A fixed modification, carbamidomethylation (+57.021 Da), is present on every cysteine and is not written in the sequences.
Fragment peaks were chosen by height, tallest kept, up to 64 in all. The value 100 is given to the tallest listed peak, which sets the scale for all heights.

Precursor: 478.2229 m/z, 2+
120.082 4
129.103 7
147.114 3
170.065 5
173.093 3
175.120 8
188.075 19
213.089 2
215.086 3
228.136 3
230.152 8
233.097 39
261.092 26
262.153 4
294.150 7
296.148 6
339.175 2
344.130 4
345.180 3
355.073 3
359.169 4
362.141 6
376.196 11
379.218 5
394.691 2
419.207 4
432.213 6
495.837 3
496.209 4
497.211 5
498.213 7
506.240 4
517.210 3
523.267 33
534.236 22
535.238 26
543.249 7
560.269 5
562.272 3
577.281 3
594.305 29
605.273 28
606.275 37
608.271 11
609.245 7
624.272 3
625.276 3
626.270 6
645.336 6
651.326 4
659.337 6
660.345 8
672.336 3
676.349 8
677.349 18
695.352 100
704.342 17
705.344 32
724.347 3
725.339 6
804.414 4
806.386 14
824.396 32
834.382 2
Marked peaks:
ion	m/z
immonium F	120.082
int TA	173.093
y1+	175.120
a2+	233.097
b2+	261.092
y2+	262.153
y6-H2O++	339.175
b3-H2O+	344.130
y3-NH3+	359.169
b3+	362.141
y3+	376.196
y4-NH3+	506.240
y4+	523.267
y5-NH3+	577.281
y5+	594.305
y6+	695.352
y7-H2O+	806.386
y7+	824.396
Potential peptides: {"METAFNSR": "near certain, 99%"}
Mods: none
Elemental formula: C39H62N12O14S
Calculated mass: 954.4229 Da
Share of listed intensity explained: 46%
From protein: Synaptotagmin-16 (SYT16, Q17RD7)
Taxon: Homo sapiens
Order not shown by the fragments: none

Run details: Material from Homo sapiens was analysed. Fragmentation method: HCD.